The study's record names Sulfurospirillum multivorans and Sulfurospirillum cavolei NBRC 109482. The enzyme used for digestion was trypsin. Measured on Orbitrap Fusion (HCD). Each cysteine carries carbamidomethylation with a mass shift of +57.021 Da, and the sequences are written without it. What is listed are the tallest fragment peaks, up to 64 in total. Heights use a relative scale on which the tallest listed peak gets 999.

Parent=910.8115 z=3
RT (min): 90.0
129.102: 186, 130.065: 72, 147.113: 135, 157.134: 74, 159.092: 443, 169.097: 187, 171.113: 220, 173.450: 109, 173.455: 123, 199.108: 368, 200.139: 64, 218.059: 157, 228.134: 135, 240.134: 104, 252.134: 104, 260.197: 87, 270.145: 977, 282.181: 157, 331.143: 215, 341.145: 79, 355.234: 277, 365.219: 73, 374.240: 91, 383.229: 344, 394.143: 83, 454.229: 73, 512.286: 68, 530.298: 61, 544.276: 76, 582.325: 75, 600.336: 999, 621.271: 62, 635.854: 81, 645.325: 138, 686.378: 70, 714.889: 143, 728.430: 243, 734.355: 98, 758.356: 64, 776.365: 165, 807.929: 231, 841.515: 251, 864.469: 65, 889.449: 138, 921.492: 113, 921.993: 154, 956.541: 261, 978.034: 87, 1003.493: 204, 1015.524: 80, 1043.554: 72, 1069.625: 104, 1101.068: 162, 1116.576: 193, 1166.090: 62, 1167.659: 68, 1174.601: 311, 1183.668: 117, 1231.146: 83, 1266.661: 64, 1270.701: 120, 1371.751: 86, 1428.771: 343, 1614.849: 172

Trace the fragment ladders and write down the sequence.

With m/z 910.8115 and charge 3+, the precursor has a neutral mass of 2729.413 Da.

y ladder, starting at 19.018 for water plus a proton, read from the C-terminus:
y1 147.113: +128.095 = K
y2 260.197: +113.084 = L/I
y3 374.240: +114.043 = N
y5 600.336: +226.096 = tentatively E + P, order unknown
y6 728.430: +128.094 = K
y7 841.515: +113.085 = L/I
y8 956.541: +115.026 = D
y9 1069.625: +113.084 = L/I
y10 1183.668: +114.043 = N
y11 1270.701: +87.033 = S
y12 1371.751: +101.050 = T
y13 1428.771: +57.020 = G
y14 1614.849: +186.078 = W
From the final y ion to the full peptide (MH+): 1115.57 = a gap, left open

b ions: N-terminus first, starting mass one proton (1.007):
b2 199.108: +198.101 = tentatively P + T, order unknown
b3 270.145: +71.037 = A
b4 383.229: +113.084 = L/I
b5 530.298: +147.069 = F
b6 645.325: +115.027 = D
b7 776.365: +131.040 = M
b8 889.449: +113.084 = L/I
b9 1003.493: +114.044 = N
b10 1116.576: +113.083 = L/I

Reading, N- to C-terminus: [198.101]ALFDMLNLWGTSNLDLK[226.096]NLK (unresolved stretches are given as masses). Leu and Ile weigh the same, so both are written L.

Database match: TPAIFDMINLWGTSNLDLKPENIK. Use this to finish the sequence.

- TP: calculated 198.100, observed 198.101
- PE: calculated 226.095, observed 226.096
Its calculated mass is 2729.410 Da, and the precursor gives 2729.413.

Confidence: near certain, 99%
Annotated peaks:
ion	m/z
y5	600.336
b3	270.145
immonium W	159.092
b2	199.108
b4	383.229
y13	1428.771
y20 2+	1174.601
a4	355.234
y8	956.541
y7	841.515
y6	728.430
y14 2+	807.929
a2	171.113
b9	1003.493
b10	1116.576
int PA	169.097
y1-H2O	129.102
y14	1614.849
b7	776.365
y19 2+	1101.068
int PAI	282.181
y16 2+ iso1	921.993
y13 2+	714.889
b6	645.325
b8	889.449
y1	147.113
int IN	228.134
y11	1270.701
y10	1183.668
y16 2+	921.492
b3-H2O	252.134
y9	1069.625
y3	374.240
y2	260.197
y17 2+	978.034
y12	1371.751
y21 2+	1231.146
int FDM	394.143
y11 2+	635.854
int PEN	341.145
int PAIFD	544.276
y5-H2O	582.325
b4-H2O	365.219
int PENI	454.229
y18 2+	1043.554
y12 2+	686.378
b5-H2O	512.286
y15 2+	864.469
y22 2+	1266.661
int IN-CO	200.139
b7-H2O	758.356
y20-NH3 2+	1166.090
b5	530.298